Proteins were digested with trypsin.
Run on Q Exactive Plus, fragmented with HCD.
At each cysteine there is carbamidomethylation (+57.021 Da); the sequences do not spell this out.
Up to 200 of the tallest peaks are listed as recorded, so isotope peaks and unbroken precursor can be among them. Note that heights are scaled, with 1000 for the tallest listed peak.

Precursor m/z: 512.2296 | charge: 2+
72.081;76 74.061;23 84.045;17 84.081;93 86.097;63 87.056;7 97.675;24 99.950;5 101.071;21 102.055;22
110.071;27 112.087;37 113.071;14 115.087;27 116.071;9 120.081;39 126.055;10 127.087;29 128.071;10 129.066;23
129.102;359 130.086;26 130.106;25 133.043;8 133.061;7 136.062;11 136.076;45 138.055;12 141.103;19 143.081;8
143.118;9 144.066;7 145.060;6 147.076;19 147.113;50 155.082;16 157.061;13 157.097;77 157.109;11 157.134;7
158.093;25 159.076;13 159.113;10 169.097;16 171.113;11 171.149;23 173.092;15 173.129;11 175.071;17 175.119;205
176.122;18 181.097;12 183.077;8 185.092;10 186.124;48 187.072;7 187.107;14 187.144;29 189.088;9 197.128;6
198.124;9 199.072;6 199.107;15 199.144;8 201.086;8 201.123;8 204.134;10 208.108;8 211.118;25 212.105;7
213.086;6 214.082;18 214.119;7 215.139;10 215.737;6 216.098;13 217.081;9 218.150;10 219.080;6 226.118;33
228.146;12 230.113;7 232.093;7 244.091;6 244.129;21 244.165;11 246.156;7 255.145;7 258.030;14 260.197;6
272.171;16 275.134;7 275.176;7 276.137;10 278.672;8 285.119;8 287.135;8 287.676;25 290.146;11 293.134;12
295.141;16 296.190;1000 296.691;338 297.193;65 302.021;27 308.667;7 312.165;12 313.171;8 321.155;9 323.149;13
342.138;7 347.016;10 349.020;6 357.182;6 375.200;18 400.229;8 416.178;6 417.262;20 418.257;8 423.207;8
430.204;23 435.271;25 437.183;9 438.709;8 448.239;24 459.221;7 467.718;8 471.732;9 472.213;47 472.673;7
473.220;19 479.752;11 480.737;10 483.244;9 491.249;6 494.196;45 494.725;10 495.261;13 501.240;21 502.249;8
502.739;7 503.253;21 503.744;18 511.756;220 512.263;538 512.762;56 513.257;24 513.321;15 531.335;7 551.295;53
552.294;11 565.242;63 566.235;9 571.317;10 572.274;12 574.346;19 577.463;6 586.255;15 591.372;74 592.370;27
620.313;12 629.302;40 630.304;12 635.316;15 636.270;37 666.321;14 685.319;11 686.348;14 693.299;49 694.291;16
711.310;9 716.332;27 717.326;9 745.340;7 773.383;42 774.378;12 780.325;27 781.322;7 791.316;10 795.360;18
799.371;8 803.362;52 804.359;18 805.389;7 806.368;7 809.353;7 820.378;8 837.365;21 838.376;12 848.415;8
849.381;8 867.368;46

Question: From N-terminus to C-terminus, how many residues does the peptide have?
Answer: 11 residues in total.

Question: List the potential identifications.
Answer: GVSSGAAGM[Oxidation]DR (confidence 99%)

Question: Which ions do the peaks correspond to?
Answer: 129.102 a2, 175.119 y1, 157.097 b2, 72.081 imm(V), 565.242 y5, 803.362 y9-CH4SO, 693.299 y7, 867.368 y9, 629.302 y7-CH4SO, 112.087 imm(R-NH3), 636.270 y6, 226.118 b3-H2O, 716.332 y8-CH4SO, 780.325 y8, 158.093 y1-NH3, 130.106 a2 isotope, 430.204 y4-CH4SO, 244.129 b3, 501.240 y5-CH4SO, 214.082 internal SSG-H2O, 176.122 y1 isotope, 804.359 y9-CH4SO isotope, 216.098 internal SGA, 630.304 y7-CH4SO isotope, 290.146 y2, 157.109 y1-H2O, 437.183 y3, 287.135 internal SGAA, 459.221 b6, 232.093 internal SSG, 781.322 y8 isotope

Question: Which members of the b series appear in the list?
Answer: b2, b3 and b6.